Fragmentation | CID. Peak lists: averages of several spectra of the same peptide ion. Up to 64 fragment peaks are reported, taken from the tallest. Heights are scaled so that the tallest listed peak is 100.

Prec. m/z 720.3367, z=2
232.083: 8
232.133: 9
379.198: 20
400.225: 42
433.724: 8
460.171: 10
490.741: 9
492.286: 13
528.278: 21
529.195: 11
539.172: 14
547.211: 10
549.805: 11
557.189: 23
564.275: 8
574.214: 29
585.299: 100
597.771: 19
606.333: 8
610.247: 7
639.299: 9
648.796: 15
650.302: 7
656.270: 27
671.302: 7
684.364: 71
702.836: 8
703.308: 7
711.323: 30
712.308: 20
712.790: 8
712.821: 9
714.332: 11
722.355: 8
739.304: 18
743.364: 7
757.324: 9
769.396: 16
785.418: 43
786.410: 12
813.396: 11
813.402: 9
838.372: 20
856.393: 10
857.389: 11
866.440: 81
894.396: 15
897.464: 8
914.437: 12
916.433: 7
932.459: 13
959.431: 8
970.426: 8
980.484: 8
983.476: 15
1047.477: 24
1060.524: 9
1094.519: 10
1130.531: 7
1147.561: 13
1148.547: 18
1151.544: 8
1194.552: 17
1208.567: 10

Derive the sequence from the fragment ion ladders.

The 2+ precursor at m/z 720.3367 corresponds to a neutral mass of 1438.659 Da.

Stepping through the y ions from the C-terminus, beginning from water plus a proton (19.018):
y2 232.133: +213.115 = a gap that could be G + R, or N + V
y3 379.198: +147.065 = F
y4 492.286: +113.088 = L/I
y5 606.333: +114.047 = N
y6 769.396: +163.063 = Y
y7 866.440: +97.044 = P
y8 980.484: +114.044 = N
y(n) 1094.519: +114.035 = maybe N, or G + G
y(n) 1151.544: +57.025 = G
y(n) 1208.567: +57.023 = G
Last y -> MH+ (whole peptide): 231.10 = a gap that could be C + K

The b-ion series, read from the N-terminus, with a start of 1.007 (one proton):
b(n) 232.083: +231.076 = a gap that could be C + Q
b(n) 460.171: +228.088 = a gap that could be M + P, or N + N
b(n) 574.214: +114.043 = N

So far the sequence reads <gap 231.076>GG<gap 114.035>NPYNLF<gap 213.115>, with masses in place of the unread parts. Leu and Ile weigh the same, so both are written L.

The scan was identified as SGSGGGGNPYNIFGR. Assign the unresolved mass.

Gap 231.076 -> SGS (231.086)
Gap 114.035 -> GG (114.043)
Gap 213.115 -> GR (213.123)
The peptide's calculated mass is 1438.659 Da.

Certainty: confident, 99%
Annotated peaks:
232.08	b3
232.13	y2
379.20	y3
433.72	y7^2
460.17	b7
490.74	y8^2
492.29	y4
557.19	b8-17
574.21	b8
606.33	y5
639.30	y13-18^2
711.32	parent-18^2
769.40	y6
866.44	y7
980.48	y8
1094.52	y10
1151.54	y11
1208.57	y12